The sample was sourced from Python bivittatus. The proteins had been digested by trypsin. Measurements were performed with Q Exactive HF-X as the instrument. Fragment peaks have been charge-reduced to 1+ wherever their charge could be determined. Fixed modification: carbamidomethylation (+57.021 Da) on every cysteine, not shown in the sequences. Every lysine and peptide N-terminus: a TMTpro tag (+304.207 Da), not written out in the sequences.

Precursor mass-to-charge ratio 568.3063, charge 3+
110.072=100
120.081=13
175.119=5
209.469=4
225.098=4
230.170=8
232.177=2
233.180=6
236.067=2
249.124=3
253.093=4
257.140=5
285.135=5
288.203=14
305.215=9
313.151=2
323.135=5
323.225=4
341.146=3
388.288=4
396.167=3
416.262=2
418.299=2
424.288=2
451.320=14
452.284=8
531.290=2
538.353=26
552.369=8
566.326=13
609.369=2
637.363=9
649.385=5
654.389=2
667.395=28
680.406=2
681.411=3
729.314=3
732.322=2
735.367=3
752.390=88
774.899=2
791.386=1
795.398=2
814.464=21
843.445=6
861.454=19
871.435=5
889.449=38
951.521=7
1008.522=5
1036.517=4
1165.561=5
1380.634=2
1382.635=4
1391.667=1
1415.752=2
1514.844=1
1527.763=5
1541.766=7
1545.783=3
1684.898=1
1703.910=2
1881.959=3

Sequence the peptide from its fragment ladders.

Precursor at m/z 568.3063 and 3+, hence neutral mass 1701.897 Da.

y series, read from the C-terminus, beginning at water plus a proton (19.018):
y1 451.320: +432.302 = K(+304.21)
y2 538.353: +87.033 = S
y3 667.395: +129.042 = E
y4 814.464: +147.069 = F
y5 951.521: +137.057 = H
MH+ minus the last y ion: 751.38 = an unread stretch

In the b series, reading runs from the N-terminus and begins at a proton (1.007):
b1 452.284: +451.277 = F with the terminal +304.21
b2 566.326: +114.042 = N
b3 637.363: +71.037 = A
b4 752.390: +115.027 = D
b5 889.449: +137.059 = H
b6 1036.517: +147.068 = F
b7 1165.561: +129.044 = E
What is left from the last b ion to MH+ less water: 519.33 = a gap, perhaps K(+304.21) + S

matched_peptide = FNADHFESK; calculated_mass = 1701.897 Da.

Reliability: high
Annotation:
- 451.320: y_1
- 538.353: y_2
- 667.395: y_3
- 814.464: y_4
- 951.521: y_5
- 452.284: b_1
- 566.326: b_2
- 637.363: b_3
- 752.390: b_4
- 889.449: b_5
- 1036.517: b_6
- 1165.561: b_7
- 649.385: y_3-H2O
- 735.367: b_4-NH3
- 871.435: b_5-H2O
- 424.288: a_1
- 609.369: a_3
- 861.454: a_5
- 1008.522: a_6
- 225.098: int(DH-CO)
- 253.093: int(DH)
- 257.140: int(HF-CO)
- 285.135: int(HF)
- 110.072: imm H
- 120.081: imm F
- 305.215: intact tag